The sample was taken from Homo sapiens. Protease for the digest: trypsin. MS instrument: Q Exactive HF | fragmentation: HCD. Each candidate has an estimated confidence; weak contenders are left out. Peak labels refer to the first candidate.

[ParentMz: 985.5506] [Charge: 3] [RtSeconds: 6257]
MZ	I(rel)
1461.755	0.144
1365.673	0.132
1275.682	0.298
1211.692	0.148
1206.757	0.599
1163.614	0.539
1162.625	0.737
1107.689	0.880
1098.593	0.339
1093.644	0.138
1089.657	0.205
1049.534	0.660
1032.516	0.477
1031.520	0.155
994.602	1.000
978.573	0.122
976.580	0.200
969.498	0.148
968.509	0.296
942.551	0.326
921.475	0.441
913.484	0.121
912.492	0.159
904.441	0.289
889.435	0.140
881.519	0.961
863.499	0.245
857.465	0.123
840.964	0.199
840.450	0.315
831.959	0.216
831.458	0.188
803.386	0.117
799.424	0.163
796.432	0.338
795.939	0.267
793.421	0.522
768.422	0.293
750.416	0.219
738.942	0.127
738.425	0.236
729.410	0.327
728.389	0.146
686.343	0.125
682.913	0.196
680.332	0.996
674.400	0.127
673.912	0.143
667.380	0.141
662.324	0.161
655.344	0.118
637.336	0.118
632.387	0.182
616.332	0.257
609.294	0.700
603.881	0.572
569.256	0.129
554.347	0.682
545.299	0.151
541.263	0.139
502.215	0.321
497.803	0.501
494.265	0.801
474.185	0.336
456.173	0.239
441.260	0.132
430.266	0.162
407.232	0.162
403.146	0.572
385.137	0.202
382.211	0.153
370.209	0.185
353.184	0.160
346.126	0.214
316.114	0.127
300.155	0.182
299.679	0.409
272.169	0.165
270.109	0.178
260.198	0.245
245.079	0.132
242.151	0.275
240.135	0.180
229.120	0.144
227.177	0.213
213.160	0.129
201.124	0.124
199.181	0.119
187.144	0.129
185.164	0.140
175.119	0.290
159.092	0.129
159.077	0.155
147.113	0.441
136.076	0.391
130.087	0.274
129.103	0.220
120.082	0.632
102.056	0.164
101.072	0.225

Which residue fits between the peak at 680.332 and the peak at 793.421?
A difference of 113.089 is observed; it matches leucine or isoleucine (L/I), residue mass 113.084.

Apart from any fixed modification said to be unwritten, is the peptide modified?
Yes, list oxidation on M26.

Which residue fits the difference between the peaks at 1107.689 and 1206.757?
Gap: 99.068 | Match: valine (V) | Residue mass: 99.068

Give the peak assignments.
imm. Q (101.072); imm. E (102.056); y1-H2O (129.103); y1-NH3 (130.087); y1 (147.113); int(GT) (159.077); int(LV-CO) (185.164); int(IL-CO) (199.181); int(LV) (213.160); int(IL) (227.177); int(LQ) (242.151); int(ED) (245.079); y2 (260.198); int(DAL) (300.155); int(EDA) (316.114); int(TED) (346.126); int(LQQ) (370.209); int(PGLN) (382.211); int(GTED) (403.146); y3 (407.232); y4-CH4SO (430.266); y4 (494.265); y5 (609.294); y6-CH4SO (616.332); y6-H2O (662.324); b7 (667.380); y6 (680.332); b8-H2O (750.416); b8 (768.422); y7 (793.421); b9-H2O (863.499); b9 (881.519); y8-NH3 (904.441); y8 (921.475); b10-H2O (976.580); b10 (994.602); y9-H2O (1031.520); y9-NH3 (1032.516); y9 (1049.534); b11-H2O (1089.657); b11 (1107.689); y10 (1162.625); b12 (1206.757); y11 (1275.682); y13 (1461.755)

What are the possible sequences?
LPGLNTATILLVGTEDALLQQLADSM(ox)LK, confident